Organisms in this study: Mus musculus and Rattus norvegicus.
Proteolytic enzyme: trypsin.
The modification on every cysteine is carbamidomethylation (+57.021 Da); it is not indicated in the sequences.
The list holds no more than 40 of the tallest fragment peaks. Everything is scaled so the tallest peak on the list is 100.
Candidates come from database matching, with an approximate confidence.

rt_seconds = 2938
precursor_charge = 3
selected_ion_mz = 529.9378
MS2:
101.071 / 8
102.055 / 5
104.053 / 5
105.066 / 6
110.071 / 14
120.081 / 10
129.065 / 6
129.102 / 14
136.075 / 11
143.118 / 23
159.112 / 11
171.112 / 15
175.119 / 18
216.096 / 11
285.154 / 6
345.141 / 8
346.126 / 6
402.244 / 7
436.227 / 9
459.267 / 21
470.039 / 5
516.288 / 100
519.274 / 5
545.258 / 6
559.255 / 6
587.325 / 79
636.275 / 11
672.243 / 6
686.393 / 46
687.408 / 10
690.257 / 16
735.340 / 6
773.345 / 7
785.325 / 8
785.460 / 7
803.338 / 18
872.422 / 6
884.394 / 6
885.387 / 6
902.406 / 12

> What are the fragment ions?
y1 +R	175.119
y4 +GGL	402.244
y5 +G	459.267
y6 +G	516.288
y7 +A	587.325
y8 +V	686.393
y9 +V	785.460
b2 +SQ	216.096
b3 +E	345.141
b6 +SEE	690.257
b7 +L	803.338
b8 +V	902.406
b6-H2O	672.243
b7-H2O	785.325
b8-H2O	884.394
b8-NH3	885.387
internal AG	129.065
internal VA-CO	143.118
internal VA	171.112
internal VAGG	285.154
internal ESE	346.126
immonium Q	101.071
immonium E	102.055
y8 M+1	687.408

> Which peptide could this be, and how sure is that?
SQESEELVVAGGGGLR - 99%

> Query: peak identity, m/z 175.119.
You are looking at y1 at m/z 175.119, which corresponds to the last residue (R), charge 1+.

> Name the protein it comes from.
Protein piccolo (Pclo, Q9QYX7, Mus musculus), residues 1585 to 1600; number of other genes with the same peptide: 1.